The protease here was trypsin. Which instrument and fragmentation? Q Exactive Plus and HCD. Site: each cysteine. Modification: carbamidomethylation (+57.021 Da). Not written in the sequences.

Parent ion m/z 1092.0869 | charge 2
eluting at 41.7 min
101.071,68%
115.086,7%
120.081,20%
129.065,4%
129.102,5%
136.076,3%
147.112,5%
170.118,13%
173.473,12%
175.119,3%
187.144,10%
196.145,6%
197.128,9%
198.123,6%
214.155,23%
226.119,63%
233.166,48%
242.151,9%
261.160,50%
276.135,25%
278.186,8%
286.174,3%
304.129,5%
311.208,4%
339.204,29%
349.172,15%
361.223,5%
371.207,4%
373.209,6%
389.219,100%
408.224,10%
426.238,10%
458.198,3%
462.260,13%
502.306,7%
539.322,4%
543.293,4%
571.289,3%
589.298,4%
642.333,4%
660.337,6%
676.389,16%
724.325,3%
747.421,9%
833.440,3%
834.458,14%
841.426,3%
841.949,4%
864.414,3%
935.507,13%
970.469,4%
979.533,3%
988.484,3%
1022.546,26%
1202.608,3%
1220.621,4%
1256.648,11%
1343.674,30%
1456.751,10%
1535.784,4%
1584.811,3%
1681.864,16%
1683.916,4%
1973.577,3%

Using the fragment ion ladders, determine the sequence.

The precursor is at m/z 1092.0869, its charge is 2+, and its neutral mass is 2182.159 Da.

From a start of water plus a proton (19.018), the y ions read from the C-terminal end:
y1 147.112: +128.094 = K
y3 349.172: +202.060 = a gap that could be A + M, or D + S
y4 462.260: +113.088 = L/I
y? 676.389: +214.129 = a gap that could be L/I + T
y? 747.421: +71.032 = A
y? 834.458: +87.037 = S
y? 935.507: +101.049 = T
y? 1022.546: +87.039 = S
y? 1256.648: +234.102 = a gap that could be A + Y, or F + S, or H + P
y? 1343.674: +87.026 = S
y? 1456.751: +113.077 = L/I
y? 1584.811: +128.060 = Q
y? 1681.864: +97.053 = P
Whole peptide (MH+) minus the last y ion: 501.30 = a gap, left open

b fragments, read from the N-terminus, starting with one proton (1.007):
b2 261.160: +260.153 = a gap that could be F + L/I
b3 389.219: +128.059 = Q
b4 502.306: +113.087 = L/I

That gives <260.153>QLPQLS<234.102>STSA<214.129>L<202.060>K; these steps do not settle the rest. L = Leu or Ile.

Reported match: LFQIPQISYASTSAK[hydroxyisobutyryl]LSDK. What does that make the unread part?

LF accounts for the 260.153 gap (calc. 260.152).
YA accounts for the 234.102 gap (calc. 234.100).
K[hydroxyisobutyryl] accounts for the 214.129 gap (calc. 214.132).
SD accounts for the 202.060 gap (calc. 202.059).
Total: 2182.152 Da calculated, 2182.159 Da from the precursor.

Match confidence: 90%
Explained peaks: y1+ (147.112) | y3+ (349.172) | y4+ (462.260) | y5+ (676.389) | y6+ (747.421) | y7+ (834.458) | y8+ (935.507) | y9+ (1022.546) | y11+ (1256.648) | y12+ (1343.674) | y13+ (1456.751) | y14+ (1584.811) | y15+ (1681.864) | y15++ (841.426) | b2+ (261.160) | b3+ (389.219) | b4+ (502.306) | y1-H2O+ (129.102) | b3-H2O+ (371.207) | a2+ (233.166) | a3+ (361.223) | internal PQ-CO (198.123) | internal QI-CO (214.155) | internal PQ (226.119) | internal QI (242.151) | internal FQ (276.135) | internal AK[hydroxyisobutyryl] (286.174) | internal QIP (339.204) | internal SAK[hydroxyisobutyryl] (373.209) | internal PQIS (426.238) | internal PQISY (589.298) | internal PQISYA (660.337) | Q immonium (101.071) | F immonium (120.081) | Y immonium (136.076)